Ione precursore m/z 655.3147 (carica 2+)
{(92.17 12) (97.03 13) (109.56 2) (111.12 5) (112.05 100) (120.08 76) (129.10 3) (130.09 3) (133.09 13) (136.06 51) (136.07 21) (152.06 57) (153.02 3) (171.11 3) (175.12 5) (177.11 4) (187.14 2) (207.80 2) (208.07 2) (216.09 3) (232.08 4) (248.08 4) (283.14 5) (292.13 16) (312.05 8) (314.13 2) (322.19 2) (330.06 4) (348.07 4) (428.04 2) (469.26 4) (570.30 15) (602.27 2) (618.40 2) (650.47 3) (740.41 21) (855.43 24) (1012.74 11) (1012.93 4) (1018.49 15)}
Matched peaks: y1 +R 175.12, y2 +F 322.19, y3 +F 469.26, y4 +T 570.30, y6 +GL 740.41, y7 +D 855.43, y8 +Y 1018.49, b3 +SGF 292.13, F immonium 120.08, Y immonium 136.07
Peptide: SGFYDGLTFFR (confidence 99%)
Formula: C63H84N14O17 | Calculated monoisotopic mass: 1308.6139 Da | Error: +0.7 ppm | Explained intensity: 37% | Bonds covered: 7 of 10 | Protein: Peptidyl-prolyl cis-trans isomerase (CCNA_01653, A0A0H3C9Y1) | Residues: 70-80 | Organism: Caulobacter vibrioides | Order not shown by the fragments: S1-F3, G6-L7

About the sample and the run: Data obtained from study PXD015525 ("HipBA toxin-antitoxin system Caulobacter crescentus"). organism=Caulobacter vibrioides NA1000. The peptides come from proteins digested with trypsin. Spectra from Q Exactive, fragmentation method HCD.